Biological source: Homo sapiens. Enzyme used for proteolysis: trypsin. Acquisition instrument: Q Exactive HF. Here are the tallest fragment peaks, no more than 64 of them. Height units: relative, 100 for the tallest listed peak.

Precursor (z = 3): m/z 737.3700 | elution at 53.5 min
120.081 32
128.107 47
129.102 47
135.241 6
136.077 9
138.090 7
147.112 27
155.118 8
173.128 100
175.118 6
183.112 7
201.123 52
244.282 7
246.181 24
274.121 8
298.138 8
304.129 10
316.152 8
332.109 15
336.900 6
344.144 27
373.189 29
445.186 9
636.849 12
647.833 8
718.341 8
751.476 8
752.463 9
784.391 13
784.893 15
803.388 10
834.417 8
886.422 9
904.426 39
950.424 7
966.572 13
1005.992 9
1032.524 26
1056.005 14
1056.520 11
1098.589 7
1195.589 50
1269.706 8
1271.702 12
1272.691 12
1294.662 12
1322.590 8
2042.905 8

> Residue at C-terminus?
Lysine, K.

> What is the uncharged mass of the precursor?
2209.088 Da, where the mass equals 3 times (m/z − 1.00728).

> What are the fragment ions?
m/z 129.102: y(1)-H2O
m/z 136.077: imm(Y)
m/z 147.112: y(1)
m/z 173.128: a(2)
m/z 183.112: b(2)-H2O
m/z 201.123: b(2)
m/z 246.181: y(2)
m/z 274.121: internal C[+57.0215]L
m/z 298.138: b(3)-H2O
m/z 316.152: b(3)
m/z 332.109: internal TDD
m/z 344.144: internal DDL
m/z 373.189: internal LVC[+57.0215]
m/z 647.833: y(11) 2+
m/z 784.391: y(13) 2+
m/z 784.893: y(13) 2+ M+1
m/z 803.388: y(7)
m/z 886.422: y(8)-H2O
m/z 904.426: y(8)
m/z 1032.524: y(9)
m/z 1056.005: y(18) 2+
m/z 1195.589: y(10)
m/z 1294.662: y(11)

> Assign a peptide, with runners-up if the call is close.
VTDDLVC[+57.0215]LVYKTDQAQDVK (prob. 99%)

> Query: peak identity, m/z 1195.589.
m/z 1195.589, ion y(10), the last 10 residues (YKTDQAQDVK), charge 1+.